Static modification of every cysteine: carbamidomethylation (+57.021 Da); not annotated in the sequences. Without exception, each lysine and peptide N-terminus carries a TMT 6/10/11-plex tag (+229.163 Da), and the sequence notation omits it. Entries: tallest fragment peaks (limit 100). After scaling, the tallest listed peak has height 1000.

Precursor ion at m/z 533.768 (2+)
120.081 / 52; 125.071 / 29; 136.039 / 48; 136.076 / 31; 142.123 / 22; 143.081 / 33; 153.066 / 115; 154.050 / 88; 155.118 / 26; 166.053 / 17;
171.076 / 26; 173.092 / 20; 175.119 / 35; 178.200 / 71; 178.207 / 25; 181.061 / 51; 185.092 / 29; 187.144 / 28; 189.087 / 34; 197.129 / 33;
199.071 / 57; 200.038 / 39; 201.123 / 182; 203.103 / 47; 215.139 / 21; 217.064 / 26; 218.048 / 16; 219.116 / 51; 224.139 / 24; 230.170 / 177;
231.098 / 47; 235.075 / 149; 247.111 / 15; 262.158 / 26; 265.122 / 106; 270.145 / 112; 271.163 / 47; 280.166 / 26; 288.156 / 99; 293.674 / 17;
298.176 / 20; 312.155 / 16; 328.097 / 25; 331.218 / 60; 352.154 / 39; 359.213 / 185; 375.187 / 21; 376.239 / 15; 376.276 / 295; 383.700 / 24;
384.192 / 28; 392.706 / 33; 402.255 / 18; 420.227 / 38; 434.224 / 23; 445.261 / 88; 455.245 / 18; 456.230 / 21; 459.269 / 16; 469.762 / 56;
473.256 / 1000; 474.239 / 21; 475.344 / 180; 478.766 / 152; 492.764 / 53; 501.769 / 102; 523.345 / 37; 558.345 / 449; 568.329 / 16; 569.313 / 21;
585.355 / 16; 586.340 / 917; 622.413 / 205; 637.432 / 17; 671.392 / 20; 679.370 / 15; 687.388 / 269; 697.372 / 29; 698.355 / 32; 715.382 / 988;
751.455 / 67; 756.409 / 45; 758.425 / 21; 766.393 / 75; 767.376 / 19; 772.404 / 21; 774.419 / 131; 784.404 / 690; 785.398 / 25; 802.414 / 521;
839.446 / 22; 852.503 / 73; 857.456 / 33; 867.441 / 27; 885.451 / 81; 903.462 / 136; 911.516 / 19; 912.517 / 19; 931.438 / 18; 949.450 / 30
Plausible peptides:
1) ENLESM[+15.9949]V (0.99)
Calculated mass: 1065.5215 Da; Matched intensity: 66%; Bonds covered: 6 of 6; Precursor neutral mass: 1065.521 Da; Residues whose order the peaks leave open: none
Annotation: y2-CH4SO = 201.123, int(SM[+15.9949]-H2O) = 217.064, tag ion = 230.170, int(SM[+15.9949]) = 235.075, y2-H2O = 247.111, y2 = 265.122, y3-CH4SO = 288.156, a1 = 331.218, y3 = 352.154, b1 = 359.213, a2 = 445.261, b2-H2O = 455.245, b2-NH3 = 456.230, b2 = 473.256, prec-CH4SO++ = 501.769, a3 = 558.345, b3-H2O = 568.329, b3-NH3 = 569.313, b3 = 586.340, a4 = 687.388, b4-H2O = 697.372, b4-NH3 = 698.355, b4 = 715.382, a5 = 774.419, b5-H2O = 784.404, b5 = 802.414, b6-CH4SO = 885.451, b6-H2O = 931.438, b6 = 949.450

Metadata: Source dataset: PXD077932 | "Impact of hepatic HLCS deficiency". Derived from Mus musculus. The sample: run type: fraction series; material: liver; genotype: Hlcs floxed; time: 24 h fasted; tmt mix: eGFP-injected control and iCre-injected Hlcs liver knockout; fraction: 15. enzyme=trypsin. Instrument and fragmentation method: Orbitrap Fusion Lumos, HCD.